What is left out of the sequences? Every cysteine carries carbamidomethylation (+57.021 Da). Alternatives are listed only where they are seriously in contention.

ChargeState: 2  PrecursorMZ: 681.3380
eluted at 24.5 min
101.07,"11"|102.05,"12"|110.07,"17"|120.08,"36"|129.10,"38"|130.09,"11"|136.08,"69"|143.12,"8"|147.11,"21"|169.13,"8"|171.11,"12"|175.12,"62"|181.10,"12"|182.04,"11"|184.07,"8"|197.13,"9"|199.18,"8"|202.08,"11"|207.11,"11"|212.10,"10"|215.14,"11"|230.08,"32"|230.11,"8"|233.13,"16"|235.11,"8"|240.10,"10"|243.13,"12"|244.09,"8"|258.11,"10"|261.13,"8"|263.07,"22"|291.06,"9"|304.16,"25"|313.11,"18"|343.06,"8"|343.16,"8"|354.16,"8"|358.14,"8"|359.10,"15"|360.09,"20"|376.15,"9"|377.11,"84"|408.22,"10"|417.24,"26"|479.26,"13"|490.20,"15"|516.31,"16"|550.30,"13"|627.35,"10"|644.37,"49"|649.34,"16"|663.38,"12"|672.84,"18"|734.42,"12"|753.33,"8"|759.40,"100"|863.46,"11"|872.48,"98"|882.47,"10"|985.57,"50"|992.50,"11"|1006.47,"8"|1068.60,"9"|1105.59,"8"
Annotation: 175.12 -> y1, 304.16 -> y2, 417.24 -> y3, 516.31 -> y4, 644.37 -> y5, 759.40 -> y6, 872.48 -> y7, 985.57 -> y8, 230.08 -> b2, 377.11 -> b3, 490.20 -> b4, 627.35 -> y5-NH3, 1068.60 -> y9-CH4SO, 313.11 -> b3-CH4SO, 359.10 -> b3-H2O, 360.09 -> b3-NH3, 202.08 -> a2, 649.34 -> precursor-CH4SO 2+, 215.14 -> internal IE-CO, 233.13 -> internal M[Oxidation]L-CO, 243.13 -> internal IE, 244.09 -> internal DQ, 261.13 -> internal M[Oxidation]L, 263.07 -> internal DM[Oxidation], 343.16 -> internal DQV, 376.15 -> internal DM[Oxidation]L, 101.07 -> imm(Q), 102.05 -> imm(E)
Candidates, best first:
#1 NDM[Oxidation]LLDQVIER, confident, 99%
Chemical formula: C56H96N16O21S
Theoretical neutral mass: 1360.6657 Da
Mass error: -3.1 ppm
Explained intensity: 61%
Backbone bonds with an ion: 9 of 10
Protein: PpiC-type peptidyl-prolyl cis-trans isomerase (Cthe_0351, A3DCB0)
Position in protein: 86-96
Species: Acetivibrio thermocellus
Observed mass: 1360.661 Da

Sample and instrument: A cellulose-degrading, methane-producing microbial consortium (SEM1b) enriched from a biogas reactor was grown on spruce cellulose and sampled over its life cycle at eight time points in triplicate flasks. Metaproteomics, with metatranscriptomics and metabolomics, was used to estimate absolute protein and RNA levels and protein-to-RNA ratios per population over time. Conditions of this sample: organism: SEM1b microbial consortium (Ruminiclostridium thermocellum, Coprothermobacter proteolyticus, Methanothermobacter thermautotrophicus and others); material: cells from culture; medium: spruce cellulose medium; time: 18 h. Proteins were proteolysed with trypsin. Mass spectrometer Q Exactive, fragmentation HCD.